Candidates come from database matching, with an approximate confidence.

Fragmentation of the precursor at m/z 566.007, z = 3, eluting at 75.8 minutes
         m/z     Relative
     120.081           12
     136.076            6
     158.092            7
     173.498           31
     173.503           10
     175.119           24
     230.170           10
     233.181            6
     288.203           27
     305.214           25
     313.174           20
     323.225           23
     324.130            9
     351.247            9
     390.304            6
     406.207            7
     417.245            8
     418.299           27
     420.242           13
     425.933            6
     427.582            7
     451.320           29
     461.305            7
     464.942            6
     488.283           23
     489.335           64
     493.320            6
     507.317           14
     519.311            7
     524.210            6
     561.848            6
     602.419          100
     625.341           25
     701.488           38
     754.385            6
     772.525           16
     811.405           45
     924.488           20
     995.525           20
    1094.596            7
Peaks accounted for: 175.119 y1, 288.203 y2, 417.245 y3, 488.283 y4, 625.341 y5, 313.174 y5^2+, 754.385 y6, 811.405 y7, 406.207 y7^2+, 924.488 y8, 995.525 y9, 1094.596 y10, 418.299 b1, 489.335 b2, 602.419 b3, 701.488 b4, 772.525 b5, 158.092 y1-NH3, 390.304 a1, 324.130 int GEH, 305.214 cleaved tag
Match: (tmtpro)-LALVALGEHAELR, 99%
Formula: C70[13C]7H131N19[15N]2O21
Matched intensity: 71%
Bond coverage: 12 of 12
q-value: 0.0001
Neutral mass: 1694.999 Da

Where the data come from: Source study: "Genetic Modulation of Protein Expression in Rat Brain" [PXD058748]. Sample source (organism): Rattus norvegicus. The enzyme used for digestion was trypsin. The fragmentation method was HCD, and the measurements were made on Orbitrap Fusion.